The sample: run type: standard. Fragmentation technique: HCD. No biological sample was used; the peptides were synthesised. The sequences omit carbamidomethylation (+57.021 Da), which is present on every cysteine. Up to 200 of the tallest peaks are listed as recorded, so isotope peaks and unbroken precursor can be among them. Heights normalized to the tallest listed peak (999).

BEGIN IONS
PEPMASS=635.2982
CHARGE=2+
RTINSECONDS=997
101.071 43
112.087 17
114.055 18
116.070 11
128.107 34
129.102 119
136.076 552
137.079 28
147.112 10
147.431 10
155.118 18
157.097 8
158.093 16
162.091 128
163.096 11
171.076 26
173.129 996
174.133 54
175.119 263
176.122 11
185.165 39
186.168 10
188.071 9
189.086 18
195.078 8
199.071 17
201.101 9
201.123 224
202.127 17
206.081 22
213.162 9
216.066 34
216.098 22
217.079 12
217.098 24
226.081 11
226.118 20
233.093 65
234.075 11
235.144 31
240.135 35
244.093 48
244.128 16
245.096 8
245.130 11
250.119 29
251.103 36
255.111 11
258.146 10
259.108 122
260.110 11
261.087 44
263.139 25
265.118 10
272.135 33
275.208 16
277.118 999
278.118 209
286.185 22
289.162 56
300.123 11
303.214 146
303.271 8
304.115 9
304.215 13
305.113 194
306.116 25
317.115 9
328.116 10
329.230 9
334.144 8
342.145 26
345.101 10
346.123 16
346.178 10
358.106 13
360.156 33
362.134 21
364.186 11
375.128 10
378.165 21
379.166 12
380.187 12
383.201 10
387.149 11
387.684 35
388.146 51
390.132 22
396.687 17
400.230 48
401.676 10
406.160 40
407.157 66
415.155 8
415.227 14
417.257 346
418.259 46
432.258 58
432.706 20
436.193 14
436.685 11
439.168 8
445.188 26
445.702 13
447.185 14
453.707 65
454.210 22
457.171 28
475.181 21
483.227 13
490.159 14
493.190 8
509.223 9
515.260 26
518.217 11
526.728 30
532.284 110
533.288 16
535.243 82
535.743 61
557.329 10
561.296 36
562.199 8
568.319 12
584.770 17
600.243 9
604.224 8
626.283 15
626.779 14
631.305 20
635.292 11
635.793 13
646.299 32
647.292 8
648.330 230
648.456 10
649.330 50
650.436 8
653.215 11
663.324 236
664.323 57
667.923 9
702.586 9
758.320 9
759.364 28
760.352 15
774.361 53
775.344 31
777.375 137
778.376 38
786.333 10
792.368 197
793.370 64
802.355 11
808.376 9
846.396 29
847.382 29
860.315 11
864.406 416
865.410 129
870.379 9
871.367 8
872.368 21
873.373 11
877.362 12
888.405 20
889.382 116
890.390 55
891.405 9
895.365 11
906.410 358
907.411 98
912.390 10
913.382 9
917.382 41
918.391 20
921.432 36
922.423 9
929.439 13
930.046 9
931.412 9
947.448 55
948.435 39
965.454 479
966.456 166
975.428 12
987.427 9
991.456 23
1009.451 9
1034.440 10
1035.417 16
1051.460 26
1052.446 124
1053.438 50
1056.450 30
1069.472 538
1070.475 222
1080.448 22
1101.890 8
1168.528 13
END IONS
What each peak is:
y1 +R	175.12
y2 +N	289.16
y3 +K	417.26
y4 +D	532.28
y5 +M	663.32
y6 +E	792.37
y6++	396.69
y7 +N	906.41
y7++	453.71
y8 +Y	1069.47
y8++	535.24
y9++ +V	584.77
b2 +TV	201.12
b3 +Y	364.19
y1-NH3	158.09
y2-NH3	272.14
y3-NH3	400.23
y4-NH3	515.26
y5-NH3	646.30
y6-H2O	774.36
y6-NH3	775.34
y6-H2O++	387.68
y7-H2O	888.41
y7-NH3	889.38
y8-H2O	1051.46
y8-NH3	1052.45
y8-NH3++	526.73
b3-H2O	346.18
a2	173.13
internal NE-CO	216.10
internal NE-H2O	226.08
internal VY-CO	235.14
internal NE	244.09
internal DK	244.13
internal VY	263.14
internal YNE	407.16
internal NEMD	490.16
R-NH3 immonium	112.09
Y immonium	136.08
Y immonium 13C	137.08
a2 13C	174.13
y1 13C	176.12
b2 13C	202.13
internal NE 13C	245.10
y3 13C	418.26
y7++ 13C	454.21
y4 13C	533.29
y8++ 13C	535.74
y5 13C	664.32
y6 13C	793.37
y7-NH3 13C	890.39
y7 13C	907.41
y8 13C	1070.48
Peptide: TVYNEMDKNR 0.99
Modified residues: none
Monoisotopic mass: 1268.5819 Da
Backbone bonds with an ion: 9 of 9